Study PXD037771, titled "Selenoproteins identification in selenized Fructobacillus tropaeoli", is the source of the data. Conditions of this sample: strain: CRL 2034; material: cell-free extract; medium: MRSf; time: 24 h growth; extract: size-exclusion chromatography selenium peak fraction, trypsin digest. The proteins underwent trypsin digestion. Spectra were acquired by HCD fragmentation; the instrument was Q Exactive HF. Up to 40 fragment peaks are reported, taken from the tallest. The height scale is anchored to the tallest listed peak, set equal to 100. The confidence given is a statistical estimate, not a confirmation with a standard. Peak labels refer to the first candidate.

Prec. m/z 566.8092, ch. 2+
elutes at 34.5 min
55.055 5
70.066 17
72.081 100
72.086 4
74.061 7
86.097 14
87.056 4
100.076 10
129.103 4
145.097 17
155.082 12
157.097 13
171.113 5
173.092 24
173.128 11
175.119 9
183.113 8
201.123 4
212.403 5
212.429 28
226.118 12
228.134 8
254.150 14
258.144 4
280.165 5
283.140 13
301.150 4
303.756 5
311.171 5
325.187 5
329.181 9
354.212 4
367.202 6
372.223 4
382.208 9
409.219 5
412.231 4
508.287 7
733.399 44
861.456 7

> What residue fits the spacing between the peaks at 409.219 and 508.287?
Observed 99.068, residue mass 99.068, matched to valine (V).

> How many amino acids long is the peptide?
It contains 11 residues.

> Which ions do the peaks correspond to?
y(1)+ at 175.12, y(3)+ at 409.22, y(4)+ at 508.29, y(6)+ at 733.40, y(6)++ at 367.20, y(8)+ at 861.46, b(2)+ at 173.09, b(4)+ at 329.18, b(2)-H2O+ at 155.08, b(3)-H2O+ at 254.15, b(4)-H2O+ at 311.17, b(5)-H2O+ at 382.21, a(2)+ at 145.10, int. VG-CO at 129.10, int. VG at 157.10, int. VA at 171.11, int. TV-CO at 173.13, int. TV-H2O at 183.11, int. TV at 201.12, int. PQ at 226.12, int. QV at 228.13, int. TVG at 258.14, int. PQV at 325.19, P immonium at 70.07, V immonium at 72.08, T immonium at 74.06

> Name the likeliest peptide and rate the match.
ATVGAPQVAYR, 0.99

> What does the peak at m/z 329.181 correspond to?
Peak at m/z 329.181, assigned b(4)+: the first 4 residues (ATVG), charge 1+.